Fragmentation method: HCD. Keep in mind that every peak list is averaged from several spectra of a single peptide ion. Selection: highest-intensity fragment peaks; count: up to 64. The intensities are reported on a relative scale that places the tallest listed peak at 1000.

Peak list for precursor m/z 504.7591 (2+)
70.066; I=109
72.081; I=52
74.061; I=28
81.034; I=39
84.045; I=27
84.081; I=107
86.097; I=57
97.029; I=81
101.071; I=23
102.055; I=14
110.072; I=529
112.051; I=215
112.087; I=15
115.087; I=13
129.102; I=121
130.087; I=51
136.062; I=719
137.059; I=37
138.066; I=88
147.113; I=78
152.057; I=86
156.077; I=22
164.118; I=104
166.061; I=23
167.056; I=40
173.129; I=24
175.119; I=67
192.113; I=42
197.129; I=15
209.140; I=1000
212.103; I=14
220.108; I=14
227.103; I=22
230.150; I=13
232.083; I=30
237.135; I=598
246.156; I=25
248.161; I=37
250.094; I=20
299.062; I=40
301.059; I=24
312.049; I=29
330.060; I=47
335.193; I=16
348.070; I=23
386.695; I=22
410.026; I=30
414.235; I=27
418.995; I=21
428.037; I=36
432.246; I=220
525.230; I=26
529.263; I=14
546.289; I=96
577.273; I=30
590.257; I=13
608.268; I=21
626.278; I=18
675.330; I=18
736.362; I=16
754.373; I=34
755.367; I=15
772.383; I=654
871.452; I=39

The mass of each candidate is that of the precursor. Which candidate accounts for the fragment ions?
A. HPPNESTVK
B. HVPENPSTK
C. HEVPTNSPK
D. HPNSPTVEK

Answer: B
Per candidate, the matched b and y ions number 2 for A, 11 for B, 3 for C and 2 for D.

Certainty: 99%
Fragment assignments: 70.066 (Imm-P); 72.081 (Imm-V); 74.061 (Imm-T); 84.045 (Imm-E-H2O); 84.081 (Imm-K-NH3); 102.055 (Imm-E); 110.072 (Imm-H); 129.102 (y1-H2O); 130.087 (y1-NH3); 147.113 (y1); 197.129 (int VP); 209.140 (a2); 212.103 (int NP); 227.103 (int PE); 230.150 (y2-H2O); 237.135 (b2); 248.161 (y2); 335.193 (y3); 386.695 (y7^2); 414.235 (y4-H2O); 432.246 (y4); 525.230 (int PENPS); 529.263 (y5-NH3); 546.289 (y5); 577.273 (b5); 626.278 (int PENPST); 675.330 (y6); 754.373 (y7-H2O); 755.367 (y7-H2O M+1); 772.383 (y7); 871.452 (y8)